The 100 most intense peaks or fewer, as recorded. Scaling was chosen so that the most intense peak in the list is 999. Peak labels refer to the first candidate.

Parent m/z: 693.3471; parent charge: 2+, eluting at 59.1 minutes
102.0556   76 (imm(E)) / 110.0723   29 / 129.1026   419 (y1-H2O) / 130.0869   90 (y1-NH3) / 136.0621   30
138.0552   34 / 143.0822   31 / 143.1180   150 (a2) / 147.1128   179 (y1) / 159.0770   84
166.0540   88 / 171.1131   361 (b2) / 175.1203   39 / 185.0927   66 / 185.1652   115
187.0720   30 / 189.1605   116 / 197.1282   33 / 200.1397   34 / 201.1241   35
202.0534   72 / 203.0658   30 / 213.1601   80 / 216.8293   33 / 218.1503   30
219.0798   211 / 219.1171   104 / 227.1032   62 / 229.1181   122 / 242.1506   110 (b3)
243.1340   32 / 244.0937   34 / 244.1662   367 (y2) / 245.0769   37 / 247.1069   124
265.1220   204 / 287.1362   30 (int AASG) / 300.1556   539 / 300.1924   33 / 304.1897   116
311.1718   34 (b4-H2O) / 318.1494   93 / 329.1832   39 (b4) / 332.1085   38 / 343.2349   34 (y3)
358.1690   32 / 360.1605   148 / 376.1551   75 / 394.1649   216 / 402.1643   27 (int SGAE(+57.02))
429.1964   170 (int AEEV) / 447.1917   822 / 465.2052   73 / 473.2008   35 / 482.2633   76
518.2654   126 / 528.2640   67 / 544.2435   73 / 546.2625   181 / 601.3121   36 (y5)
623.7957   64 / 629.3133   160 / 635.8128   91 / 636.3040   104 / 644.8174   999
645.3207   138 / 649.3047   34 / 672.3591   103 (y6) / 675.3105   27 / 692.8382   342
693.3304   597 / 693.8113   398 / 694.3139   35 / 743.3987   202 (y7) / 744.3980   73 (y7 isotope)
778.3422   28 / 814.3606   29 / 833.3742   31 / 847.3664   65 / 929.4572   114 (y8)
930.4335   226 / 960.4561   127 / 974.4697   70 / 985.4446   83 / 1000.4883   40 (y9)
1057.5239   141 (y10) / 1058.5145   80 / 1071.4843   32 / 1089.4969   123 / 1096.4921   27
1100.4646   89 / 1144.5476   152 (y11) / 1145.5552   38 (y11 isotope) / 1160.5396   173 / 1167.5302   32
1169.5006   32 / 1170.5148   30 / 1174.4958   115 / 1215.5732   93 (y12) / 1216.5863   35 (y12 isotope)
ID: VAASGAE(+57.02)AAEEVPK
P(correct): 0.90
Modified residues: carbamidomethylation on E7
Formula: C58H96N16O23
Monoisotopic mass: 1384.6834 Da
Error: -2.7 ppm
Share of listed intensity explained: 26%
Bond coverage: 11 of 13
Observed mass: 1384.680 Da
Order not fixed by the main ion series: V1-A2

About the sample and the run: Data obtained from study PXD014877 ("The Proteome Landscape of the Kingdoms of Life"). Protease for the digest: trypsin. The spectra come from Q Exactive, and fragmentation was by HCD.